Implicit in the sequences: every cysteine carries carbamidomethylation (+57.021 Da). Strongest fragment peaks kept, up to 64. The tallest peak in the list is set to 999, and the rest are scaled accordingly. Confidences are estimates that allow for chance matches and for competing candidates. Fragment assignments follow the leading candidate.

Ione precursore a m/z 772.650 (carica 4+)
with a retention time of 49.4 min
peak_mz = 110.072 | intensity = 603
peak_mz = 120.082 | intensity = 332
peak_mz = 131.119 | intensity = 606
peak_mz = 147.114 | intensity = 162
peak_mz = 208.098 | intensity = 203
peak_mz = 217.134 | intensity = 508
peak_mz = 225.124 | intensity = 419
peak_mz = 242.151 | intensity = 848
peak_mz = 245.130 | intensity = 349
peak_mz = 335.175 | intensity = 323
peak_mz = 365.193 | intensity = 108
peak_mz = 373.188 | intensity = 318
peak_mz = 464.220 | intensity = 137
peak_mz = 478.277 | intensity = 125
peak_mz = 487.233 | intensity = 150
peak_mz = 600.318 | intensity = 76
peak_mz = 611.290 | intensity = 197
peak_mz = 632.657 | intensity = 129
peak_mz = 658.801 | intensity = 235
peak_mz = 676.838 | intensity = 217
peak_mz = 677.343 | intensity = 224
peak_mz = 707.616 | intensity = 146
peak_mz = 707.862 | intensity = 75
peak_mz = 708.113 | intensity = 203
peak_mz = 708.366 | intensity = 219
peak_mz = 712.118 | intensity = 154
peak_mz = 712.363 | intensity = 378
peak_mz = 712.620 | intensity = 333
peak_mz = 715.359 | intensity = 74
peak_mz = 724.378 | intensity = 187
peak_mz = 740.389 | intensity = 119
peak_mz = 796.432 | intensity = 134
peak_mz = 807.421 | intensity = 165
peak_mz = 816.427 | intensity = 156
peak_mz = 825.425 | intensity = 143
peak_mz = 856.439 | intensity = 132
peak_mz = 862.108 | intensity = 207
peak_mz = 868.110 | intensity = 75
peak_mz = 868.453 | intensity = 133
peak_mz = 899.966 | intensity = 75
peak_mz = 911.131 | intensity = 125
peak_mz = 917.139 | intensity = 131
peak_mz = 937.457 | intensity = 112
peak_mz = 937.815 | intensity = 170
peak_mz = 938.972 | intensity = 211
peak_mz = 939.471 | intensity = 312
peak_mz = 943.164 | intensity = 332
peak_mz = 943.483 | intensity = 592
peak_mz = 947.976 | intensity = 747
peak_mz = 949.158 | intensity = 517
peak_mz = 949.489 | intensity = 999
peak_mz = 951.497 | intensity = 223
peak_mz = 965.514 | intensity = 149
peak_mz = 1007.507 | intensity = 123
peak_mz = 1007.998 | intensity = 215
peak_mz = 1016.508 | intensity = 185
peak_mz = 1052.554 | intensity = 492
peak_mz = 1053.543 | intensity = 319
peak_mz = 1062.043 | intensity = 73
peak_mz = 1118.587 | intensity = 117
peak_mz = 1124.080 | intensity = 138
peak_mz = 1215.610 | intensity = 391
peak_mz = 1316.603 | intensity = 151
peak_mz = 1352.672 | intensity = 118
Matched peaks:
y1: 147.11
y3: 335.18
y4: 464.22
y5: 611.29
y6: 724.38
y8: 965.51
y9: 1052.55
y10: 1215.61
y11: 1352.67
y11²⁺: 676.84
y17²⁺: 947.98
y18²⁺: 1016.51
y23³⁺: 868.11
y24³⁺: 917.14
y25³⁺: 949.49
y25⁴⁺: 712.36
b2: 242.15
b8: 943.48
b16²⁺: 868.45
b19²⁺: 1062.04
b19³⁺: 708.37
b20²⁺: 1118.59
y17-H2O²⁺: 938.97
y17-NH3²⁺: 939.47
y18-H2O²⁺: 1007.51
y18-NH3²⁺: 1008.00
b2-NH3: 225.12
b7-NH3: 825.43
b19-NH3²⁺: 1053.54
internal PF-CO: 217.13
internal PF: 245.13
internal QPF: 373.19
immonium H: 110.07
immonium F: 120.08
y11²⁺ iso1: 677.34
y25⁴⁺ iso1: 712.62
Ranking:
- IQPFQ(deam)NLTLHPASSSLHYSLQLFEGMK | weak, 55%
- IQPFQN(deam)LTLHPASSSLHYSLQLFEGMK | weak, 40%
Organism: Homo sapiens

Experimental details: Sample: Homo sapiens. Proteins were proteolysed with trypsin. Fragmentation was done with HCD.